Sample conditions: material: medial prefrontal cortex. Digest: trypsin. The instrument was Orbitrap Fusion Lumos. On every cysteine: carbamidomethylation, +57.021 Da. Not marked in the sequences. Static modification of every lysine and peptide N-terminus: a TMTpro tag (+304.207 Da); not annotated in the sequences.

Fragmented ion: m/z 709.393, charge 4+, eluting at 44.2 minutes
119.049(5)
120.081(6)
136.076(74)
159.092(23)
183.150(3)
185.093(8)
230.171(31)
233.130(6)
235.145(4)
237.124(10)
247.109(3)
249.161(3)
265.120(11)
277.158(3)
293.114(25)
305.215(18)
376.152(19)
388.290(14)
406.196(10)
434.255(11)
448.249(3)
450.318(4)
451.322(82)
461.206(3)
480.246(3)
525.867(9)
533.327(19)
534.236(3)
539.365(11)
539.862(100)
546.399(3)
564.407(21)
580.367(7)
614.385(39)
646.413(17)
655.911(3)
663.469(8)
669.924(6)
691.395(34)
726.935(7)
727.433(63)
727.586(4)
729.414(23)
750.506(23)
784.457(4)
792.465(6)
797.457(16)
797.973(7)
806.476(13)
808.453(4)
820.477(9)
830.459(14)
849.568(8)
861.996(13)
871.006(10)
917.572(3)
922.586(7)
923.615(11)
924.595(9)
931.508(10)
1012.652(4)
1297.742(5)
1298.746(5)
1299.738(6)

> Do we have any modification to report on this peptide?
No, none to report.

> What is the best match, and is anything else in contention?
EVIKPYDWTYTTDYK [high]

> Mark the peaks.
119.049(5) ?
120.081(6) ?
136.076(74) Imm-Y
159.092(23) Imm-W
183.150(3) ?
185.093(8) ?
230.171(31) ?
233.130(6) ?
235.145(4) ?
237.124(10) TY-CO internal
247.109(3) TY-H2O internal
249.161(3) ?
265.120(11) TY internal
277.158(3) ?
293.114(25) ?
305.215(18) intact tag
376.152(19) PYD internal
388.290(14) ?
406.196(10) ?
434.255(11) b1
448.249(3) ?
450.318(4) ?
451.322(82) y1
461.206(3) ?
480.246(3) ?
525.867(9) ?
533.327(19) b2
534.236(3) ?
539.365(11) ?
539.862(100) b4²⁺
546.399(3) IK internal
564.407(21) ?
580.367(7) ?
614.385(39) y2
646.413(17) b3
655.911(3) ?
663.469(8) ?
669.924(6) b6²⁺
691.395(34) ?
726.935(7) ?
727.433(63) b7²⁺
727.586(4) ?
729.414(23) y3
750.506(23) ?
784.457(4) ?
792.465(6) ?
797.457(16) ?
797.973(7) ?
806.476(13) ?
808.453(4) KPYD internal
820.477(9) b8²⁺
830.459(14) y4
849.568(8) ?
861.996(13) b9-H2O²⁺
871.006(10) b9²⁺
917.572(3) ?
922.586(7) ?
923.615(11) ?
924.595(9) ?
931.508(10) y5
1012.652(4) ?
1297.742(5) ?
1298.746(5) ?
1299.738(6) ?

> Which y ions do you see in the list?
y1, y2, y3, y4 and y5.

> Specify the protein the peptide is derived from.
TIP41-like protein (Tiprl, Q8BH58), residues 103 to 117.

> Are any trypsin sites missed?
Missed sites: 0.